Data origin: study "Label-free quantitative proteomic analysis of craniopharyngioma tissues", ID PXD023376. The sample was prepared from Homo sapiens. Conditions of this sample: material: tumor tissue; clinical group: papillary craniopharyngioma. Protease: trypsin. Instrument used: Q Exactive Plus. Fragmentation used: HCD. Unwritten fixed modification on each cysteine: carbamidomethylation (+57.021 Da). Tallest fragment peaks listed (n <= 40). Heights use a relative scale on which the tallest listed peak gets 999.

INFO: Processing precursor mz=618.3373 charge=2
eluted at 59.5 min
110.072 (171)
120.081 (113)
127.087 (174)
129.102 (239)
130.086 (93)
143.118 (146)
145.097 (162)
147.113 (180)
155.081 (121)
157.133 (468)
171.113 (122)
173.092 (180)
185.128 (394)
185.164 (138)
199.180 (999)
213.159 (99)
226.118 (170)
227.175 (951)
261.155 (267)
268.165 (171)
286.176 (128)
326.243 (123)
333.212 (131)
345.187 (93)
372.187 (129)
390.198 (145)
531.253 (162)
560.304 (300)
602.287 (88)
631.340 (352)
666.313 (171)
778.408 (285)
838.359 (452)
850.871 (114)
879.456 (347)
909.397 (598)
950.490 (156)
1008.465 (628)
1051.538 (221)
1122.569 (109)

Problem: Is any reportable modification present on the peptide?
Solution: No modifications to list.

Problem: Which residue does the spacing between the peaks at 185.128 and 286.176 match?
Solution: They sit 101.048 apart, and that matches threonine (T) (residue mass 101.048).

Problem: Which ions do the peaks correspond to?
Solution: 147.113 (y1) | 261.155 (y2) | 390.198 (y3) | 560.304 (y5) | 631.340 (y6) | 778.408 (y7) | 879.456 (y8) | 950.490 (y9) | 1051.538 (y10) | 1122.569 (y11) | 185.128 (b2) | 286.176 (b3) | 129.102 (y1-H2O) | 130.086 (y1-NH3) | 372.187 (y3-H2O) | 268.165 (b3-H2O) | 157.133 (a2) | 120.081 (F immonium)

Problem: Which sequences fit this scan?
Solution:
  LATATFAGIENK: 0.99
Probable co-eluting peptide: ILVAGDSMDSVK (2+), giving 227.175 (b2) | 326.243 (b3) | 333.212 (y3) | 666.313 (y6) | 838.359 (y8) | 909.397 (y9) | 1008.465 (y10)